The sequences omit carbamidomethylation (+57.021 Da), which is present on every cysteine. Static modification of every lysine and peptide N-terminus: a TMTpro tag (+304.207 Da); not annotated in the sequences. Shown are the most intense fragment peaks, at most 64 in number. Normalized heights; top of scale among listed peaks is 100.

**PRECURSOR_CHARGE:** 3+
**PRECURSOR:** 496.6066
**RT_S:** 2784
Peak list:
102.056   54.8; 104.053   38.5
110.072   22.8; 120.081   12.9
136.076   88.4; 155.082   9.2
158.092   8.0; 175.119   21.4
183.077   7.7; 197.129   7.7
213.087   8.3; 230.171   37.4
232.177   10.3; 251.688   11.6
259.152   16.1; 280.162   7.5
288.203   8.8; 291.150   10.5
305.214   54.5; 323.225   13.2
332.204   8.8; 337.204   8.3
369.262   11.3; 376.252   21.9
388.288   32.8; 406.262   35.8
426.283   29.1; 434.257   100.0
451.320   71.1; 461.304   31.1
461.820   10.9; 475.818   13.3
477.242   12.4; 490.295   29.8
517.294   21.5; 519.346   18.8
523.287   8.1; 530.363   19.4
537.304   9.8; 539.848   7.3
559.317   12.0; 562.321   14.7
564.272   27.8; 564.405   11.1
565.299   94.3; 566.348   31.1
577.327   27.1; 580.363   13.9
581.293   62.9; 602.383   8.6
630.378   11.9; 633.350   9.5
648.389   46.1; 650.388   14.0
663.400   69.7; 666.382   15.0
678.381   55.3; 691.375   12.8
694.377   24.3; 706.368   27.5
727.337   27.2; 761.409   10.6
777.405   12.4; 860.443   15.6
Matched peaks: 102.056: imm. E, 136.076: imm. Y, 158.092: y1-NH3, 175.119: y1, 305.214: intact tag, 406.262: b1, 477.242: y4, 519.346: b2, 564.272: y5, 630.378: b3-H2O, 648.389: b3, 727.337: y6
Top candidate: TIEIYSNSTR
Estimated confidence: 0.99
PTMs: only the fixed ones; Calculated monoisotopic mass: 1486.7952 Da; Precursor mass error: +1.9 ppm; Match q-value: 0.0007; Source protein: Replication factor C subunit 2 (RFC2, Q9CAM7); Residues: 136-145; Protein's organism: Arabidopsis thaliana; Stretches of unproven order: N7-T9

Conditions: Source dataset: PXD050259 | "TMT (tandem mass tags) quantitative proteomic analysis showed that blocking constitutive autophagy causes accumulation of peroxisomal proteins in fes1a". The sample was obtained from Arabidopsis thaliana. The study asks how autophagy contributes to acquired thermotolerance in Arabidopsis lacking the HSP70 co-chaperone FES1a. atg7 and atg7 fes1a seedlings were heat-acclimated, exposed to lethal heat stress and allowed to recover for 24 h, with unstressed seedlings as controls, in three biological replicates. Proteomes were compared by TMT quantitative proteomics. The sample: material: seedlings; medium: MS solid medium. Peptides were produced with trypsin as the protease. Measured on Q Exactive HF (HCD).